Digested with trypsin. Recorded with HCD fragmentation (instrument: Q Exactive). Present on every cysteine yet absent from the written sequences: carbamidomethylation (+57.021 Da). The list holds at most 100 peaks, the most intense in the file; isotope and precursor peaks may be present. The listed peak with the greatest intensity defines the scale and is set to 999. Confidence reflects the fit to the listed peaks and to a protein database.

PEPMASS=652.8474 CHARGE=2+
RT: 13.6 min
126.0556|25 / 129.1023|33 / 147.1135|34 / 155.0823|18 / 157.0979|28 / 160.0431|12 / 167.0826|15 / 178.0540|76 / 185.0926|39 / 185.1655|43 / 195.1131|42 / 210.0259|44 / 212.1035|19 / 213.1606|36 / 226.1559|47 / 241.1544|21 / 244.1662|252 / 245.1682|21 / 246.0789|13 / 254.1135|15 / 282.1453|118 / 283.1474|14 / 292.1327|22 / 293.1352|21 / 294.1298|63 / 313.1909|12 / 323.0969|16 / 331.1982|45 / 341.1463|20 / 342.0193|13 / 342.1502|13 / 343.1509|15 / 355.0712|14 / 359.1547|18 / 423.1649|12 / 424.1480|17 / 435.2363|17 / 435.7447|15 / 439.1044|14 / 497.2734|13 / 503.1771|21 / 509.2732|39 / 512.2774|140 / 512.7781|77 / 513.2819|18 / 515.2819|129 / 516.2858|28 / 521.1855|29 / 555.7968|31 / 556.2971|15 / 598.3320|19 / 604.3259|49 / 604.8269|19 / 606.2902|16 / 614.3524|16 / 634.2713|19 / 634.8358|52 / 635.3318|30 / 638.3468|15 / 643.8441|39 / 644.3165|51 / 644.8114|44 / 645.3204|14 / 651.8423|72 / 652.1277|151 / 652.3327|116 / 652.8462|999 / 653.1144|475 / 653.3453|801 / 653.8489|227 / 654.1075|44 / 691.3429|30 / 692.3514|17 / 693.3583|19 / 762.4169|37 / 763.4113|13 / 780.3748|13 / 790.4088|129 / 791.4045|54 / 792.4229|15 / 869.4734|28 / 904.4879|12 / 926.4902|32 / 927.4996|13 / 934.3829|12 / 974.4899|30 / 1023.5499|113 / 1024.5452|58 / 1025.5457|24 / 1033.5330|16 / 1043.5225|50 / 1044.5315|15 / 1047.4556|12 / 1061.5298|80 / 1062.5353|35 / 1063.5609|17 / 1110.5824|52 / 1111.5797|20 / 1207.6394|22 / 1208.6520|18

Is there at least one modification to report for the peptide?
Negative.

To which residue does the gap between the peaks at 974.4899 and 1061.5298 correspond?
Delta = 87.0399; match: serine (S) (residue mass 87.0320).

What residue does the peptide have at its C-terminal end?
Lysine (K).

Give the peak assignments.
y_1 +K = 147.1135; y_2 +P = 244.1662; y_3 +S = 331.1982; y_5 +PS = 515.2819; y_6 +V = 614.3524; y_9 +PSA = 869.4734; y_9++ = 435.2363; y_10 +G = 926.4902; y_11 +P = 1023.5499; y_11++ = 512.2774; y_12 +S = 1110.5824; y_12++ = 555.7968; y_13 +P = 1207.6394; y_13++ = 604.3259; b_2 +PP = 195.1131; b_3 +S = 282.1453; b_8 = 691.3429; b_9 +V = 790.4088; b_11 +PS = 974.4899; b_12 +S = 1061.5298; y_1-H2O = 129.1023; y_2-H2O = 226.1559; y_3-H2O = 313.1909; y_5-H2O = 497.2734; b_12-H2O = 1043.5225; a_9 = 762.4169; a_12 = 1033.5330; p-H2O++ = 643.8441; p++ = 652.8462; internal PG = 155.0823; internal PS-CO = 157.0979; internal PS-H2O = 167.0826; internal PS = 185.0926; internal PGPSAV = 509.2732; y_2 isotope = 245.1682; b_3 isotope = 283.1474; y_11++ isotope = 512.7781; y_11++ 2nd isotope = 513.2819; y_5 isotope = 516.2858; y_12++ isotope = 556.2971; y_13++ isotope = 604.8269; p++ isotope = 653.3453; p++ 2nd isotope = 653.8489; b_8 isotope = 692.3514; y_10 isotope = 927.4996; y_11 isotope = 1024.5452; y_11 2nd isotope = 1025.5457; b_12-H2O isotope = 1044.5315; b_12 isotope = 1062.5353; y_12 isotope = 1111.5797; y_13 isotope = 1208.6520

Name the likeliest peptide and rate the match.
1) PPSPGPSAVPSSPK (99%)

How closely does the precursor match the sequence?
The theoretical value, m/z 652.8459, yields a relative error of +2.3 ppm.